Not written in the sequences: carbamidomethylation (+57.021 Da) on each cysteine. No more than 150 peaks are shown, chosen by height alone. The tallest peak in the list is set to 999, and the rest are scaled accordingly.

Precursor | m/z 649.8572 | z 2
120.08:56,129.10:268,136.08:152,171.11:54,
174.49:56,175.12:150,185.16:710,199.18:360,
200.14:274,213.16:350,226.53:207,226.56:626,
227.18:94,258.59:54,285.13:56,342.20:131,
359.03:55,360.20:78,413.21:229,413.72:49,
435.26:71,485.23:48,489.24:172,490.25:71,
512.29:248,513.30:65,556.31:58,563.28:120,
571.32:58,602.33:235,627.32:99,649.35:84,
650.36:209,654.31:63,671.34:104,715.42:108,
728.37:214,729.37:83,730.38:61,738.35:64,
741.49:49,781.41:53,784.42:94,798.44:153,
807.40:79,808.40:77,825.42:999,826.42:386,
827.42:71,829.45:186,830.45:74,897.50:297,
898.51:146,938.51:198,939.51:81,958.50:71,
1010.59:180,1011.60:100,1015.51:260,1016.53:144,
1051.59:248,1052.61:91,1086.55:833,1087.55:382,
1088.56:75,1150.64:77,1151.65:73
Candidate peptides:
  VIAGENLLENAR (99%)
Theoretical neutral mass: 1297.6990 Da
Mass error: +0.6 ppm
Matched intensity: 31%
Bonds covered: 9 of 11
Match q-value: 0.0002
Source protein: HECT-type E3 ubiquitin transferase (FOMPIDRAFT_1035633, S8FNX7)
Protein positions: 342-353
Matched peaks: 1086.55 y10, 185.16 a2, 1087.55 y10 13C, 213.16 b2, 1015.51 y9, 602.33 y5, 829.45 y7, 489.24 y4, 175.12 y1, 715.42 y6, 360.20 y3, 1088.56 y10 13C2, 490.25 y4 13C, 958.50 y8

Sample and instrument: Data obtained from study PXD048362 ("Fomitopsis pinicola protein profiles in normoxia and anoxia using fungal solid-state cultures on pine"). In terms of species, the sample is from Fomitopsis pinicola. Protease used: trypsin. Acquired on Orbitrap Exploris 480.